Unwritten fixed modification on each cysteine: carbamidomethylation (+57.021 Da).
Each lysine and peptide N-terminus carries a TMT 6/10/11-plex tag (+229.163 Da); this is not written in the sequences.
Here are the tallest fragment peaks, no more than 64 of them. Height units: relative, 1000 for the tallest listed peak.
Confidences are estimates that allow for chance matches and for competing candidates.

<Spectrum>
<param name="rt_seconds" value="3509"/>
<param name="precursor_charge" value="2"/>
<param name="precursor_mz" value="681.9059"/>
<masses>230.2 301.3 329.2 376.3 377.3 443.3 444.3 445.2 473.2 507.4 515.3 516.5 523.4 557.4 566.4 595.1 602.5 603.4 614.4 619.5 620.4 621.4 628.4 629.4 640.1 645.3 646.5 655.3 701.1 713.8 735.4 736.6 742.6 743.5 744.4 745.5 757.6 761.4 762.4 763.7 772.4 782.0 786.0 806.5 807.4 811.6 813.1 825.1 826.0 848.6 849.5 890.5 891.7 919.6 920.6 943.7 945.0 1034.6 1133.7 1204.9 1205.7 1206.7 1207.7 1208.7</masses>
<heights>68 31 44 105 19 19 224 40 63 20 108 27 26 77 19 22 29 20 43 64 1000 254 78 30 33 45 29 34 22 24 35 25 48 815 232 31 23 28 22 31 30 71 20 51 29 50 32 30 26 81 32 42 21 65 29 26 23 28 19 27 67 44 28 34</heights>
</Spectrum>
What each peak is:
* 376.3 = y1
* 523.4 = y2
* 620.4 = y3
* 735.4 = y4
* 806.5 = y5
* 919.6 = y6
* 1034.6 = y7
* 329.2 = b1
* 444.3 = b2
* 557.4 = b3
* 628.4 = b4
* 743.5 = b5
* 602.5 = y3-H2O
* 301.3 = a1
* 377.3 = y1 13C
* 445.2 = b2 13C
* 621.4 = y3 13C
* 629.4 = b4 13C
* 744.4 = b5 13C
* 807.4 = y5 13C
* 920.6 = y6 13C
Top candidate: VDIADPFK [0.99]
Formula: C58[13C]8H105N11[15N]2O17 | Calculated mass: 1361.7960 Da | Precursor error: +0.9 ppm | Matched intensity: 67% | Bonds covered: 7 of 7 | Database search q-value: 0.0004 | Observed mass: 1361.797 Da

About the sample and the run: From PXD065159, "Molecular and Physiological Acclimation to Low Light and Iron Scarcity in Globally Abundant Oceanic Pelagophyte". Sampled organism(s): Pelagomonas calceolata. Sample details: strain: CCMP1756; material: cells; medium: Aquil synthetic seawater; mixed conditions: iron replete, deplete and resupply at high and low light, day and night, plus pooled reference; fraction: 9. Protein cleavage by trypsin. Instrument: LTQ Orbitrap Velos, CID. Low-resolution MS/MS; allow 0.5 m/z on fragment masses.